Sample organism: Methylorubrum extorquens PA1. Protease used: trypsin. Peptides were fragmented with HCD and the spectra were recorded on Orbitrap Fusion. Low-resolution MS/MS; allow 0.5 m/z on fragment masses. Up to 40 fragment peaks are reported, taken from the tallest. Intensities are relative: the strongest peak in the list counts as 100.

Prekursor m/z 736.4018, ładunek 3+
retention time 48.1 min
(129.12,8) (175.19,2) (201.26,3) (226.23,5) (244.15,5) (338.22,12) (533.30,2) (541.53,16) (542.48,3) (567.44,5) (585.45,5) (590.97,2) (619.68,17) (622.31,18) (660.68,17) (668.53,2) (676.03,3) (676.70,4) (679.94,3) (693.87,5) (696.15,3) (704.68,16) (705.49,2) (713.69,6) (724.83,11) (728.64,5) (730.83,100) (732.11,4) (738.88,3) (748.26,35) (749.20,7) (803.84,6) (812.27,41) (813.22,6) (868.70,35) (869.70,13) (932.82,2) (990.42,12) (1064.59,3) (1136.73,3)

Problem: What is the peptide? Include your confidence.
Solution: EVDKLQSGLGVPGGSRNPLGAR
How sure: confident

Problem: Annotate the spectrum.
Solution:
* 175.19 = y1+
* 201.26 = a2+
* 541.53 = y11++
* 567.44 = b5-H2O+
* 585.45 = b5+
* 590.97 = y12++
* 619.68 = y13++
* 622.31 = y19+++
* 660.68 = y20+++ or b14-H2O++
* 676.03 = y14++
* 704.68 = y15++
* 730.83 = prec-H2O+++
* 738.88 = y16-H2O++
* 748.26 = y16++
* 812.27 = y17++
* 868.70 = y18++
* 932.82 = y19++
* 990.42 = y20++
* 1064.59 = y11-NH3+